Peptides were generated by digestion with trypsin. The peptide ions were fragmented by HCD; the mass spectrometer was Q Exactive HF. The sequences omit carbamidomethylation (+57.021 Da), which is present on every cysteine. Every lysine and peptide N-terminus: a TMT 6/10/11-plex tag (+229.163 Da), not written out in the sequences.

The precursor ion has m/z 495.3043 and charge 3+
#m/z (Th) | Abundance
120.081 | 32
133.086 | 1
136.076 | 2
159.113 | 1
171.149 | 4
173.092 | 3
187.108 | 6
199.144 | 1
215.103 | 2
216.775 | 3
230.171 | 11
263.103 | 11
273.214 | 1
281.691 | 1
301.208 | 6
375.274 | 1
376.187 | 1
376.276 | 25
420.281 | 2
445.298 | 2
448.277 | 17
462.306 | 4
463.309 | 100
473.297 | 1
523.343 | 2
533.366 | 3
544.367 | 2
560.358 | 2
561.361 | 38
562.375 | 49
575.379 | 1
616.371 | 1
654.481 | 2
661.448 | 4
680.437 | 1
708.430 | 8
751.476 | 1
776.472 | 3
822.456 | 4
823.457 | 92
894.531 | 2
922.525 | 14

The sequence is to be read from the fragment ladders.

The precursor ion (m/z 495.3043, charge 3+) has a neutral mass of 1482.891 Da.

The y-ion series, read from the C-terminus, with a start of 19.018 (water plus a proton):
y1 376.276: +357.258 = K(+229.16)
y2 463.309: +87.033 = S
y3 562.375: +99.066 = V
y4 661.448: +99.073 = V
y5 776.472: +115.024 = D
From the end of the y ladder to the whole peptide (MH+): 707.43 = an unread stretch

b series, N-terminal end first, starting from the mass of a proton (1.007):
b1 301.208: +300.201 = A with the terminal +229.16
b2 448.277: +147.069 = F
b3 561.361: +113.084 = L/I
b4 708.430: +147.069 = F
b5 823.457: +115.027 = D
b6 922.525: +99.068 = V
Step from the final b ion to the whole peptide (MH+ - H2O): 543.36 = an unread stretch

The spectrum is assigned to AFLFDVVSK, calculated mass 1482.885 Da. Caveat: nothing in these steps tells L from I.

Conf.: almost certain, 99%
Peak identities:
m/z 463.309: y2
m/z 823.457: b5
m/z 562.375: y3
m/z 561.361: b3
m/z 120.081: imm F
m/z 376.276: y1
m/z 448.277: b2
m/z 922.525: b6
m/z 263.103: int(FD)
m/z 230.171: whole tag
m/z 708.430: b4
m/z 301.208: b1
m/z 187.108: int(VS)
m/z 171.149: int(VV-CO)
m/z 661.448: y4
m/z 776.472: y5
m/z 533.366: a3
m/z 544.367: y3-H2O
m/z 894.531: a6
m/z 420.281: a2
m/z 215.103: int(DV)
m/z 445.298: y2-H2O
m/z 273.214: a1
m/z 199.144: int(VV)
m/z 159.113: int(VS-CO)
m/z 376.187: int(LFD)
m/z 281.691: y3++
m/z 680.437: a4